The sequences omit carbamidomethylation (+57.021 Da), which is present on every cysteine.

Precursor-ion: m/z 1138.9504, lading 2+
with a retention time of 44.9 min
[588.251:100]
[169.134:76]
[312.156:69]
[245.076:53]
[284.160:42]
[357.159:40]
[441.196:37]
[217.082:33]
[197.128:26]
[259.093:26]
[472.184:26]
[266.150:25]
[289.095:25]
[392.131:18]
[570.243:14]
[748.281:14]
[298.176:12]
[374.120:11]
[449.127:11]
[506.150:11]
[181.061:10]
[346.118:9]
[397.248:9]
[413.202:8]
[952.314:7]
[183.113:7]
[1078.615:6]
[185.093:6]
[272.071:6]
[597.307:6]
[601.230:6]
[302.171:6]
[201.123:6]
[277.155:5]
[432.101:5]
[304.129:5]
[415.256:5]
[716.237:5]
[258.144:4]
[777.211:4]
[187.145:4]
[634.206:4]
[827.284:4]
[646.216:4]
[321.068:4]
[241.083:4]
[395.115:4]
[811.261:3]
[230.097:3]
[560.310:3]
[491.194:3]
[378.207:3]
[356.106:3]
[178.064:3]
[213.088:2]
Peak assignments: 183.113 is b2-H2O+; 201.123 is b2+; 259.093 is y2-H2O+; 284.160 is b3-H2O+; 302.171 is b3+; 312.156 is int. PVD; 346.118 is int. CGQ; 357.159 is int. CPV; 374.120 is y3-H2O+; 392.131 is y3+; 397.248 is b4-H2O+; 415.256 is b4+; 441.196 is int. PVDE; 449.127 is int. CQC; 472.184 is int. CPVD; 491.194 is y4+; 506.150 is int. CCGQ; 560.310 is b5-H2O+; 570.243 is y5-H2O+; 588.251 is y5+; 748.281 is y6+
Sequence: VTTLYGTCCGQCQCPVDEE
Match confidence: strong, 90%
Modifications: only the fixed ones
Chemical formula: C90H141N25O36S4
Monoisotopic mass: 2275.8854 Da
Mass error: +0.4 ppm
Matched intensity: 55%
Backbone bonds with an ion: 7 of 18
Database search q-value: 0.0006
Residues the ladder does not order: V1-T2, Y5-Q13, D17-E19

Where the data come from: The sample: organism: Bacillus sp. Proteolytic enzyme: trypsin.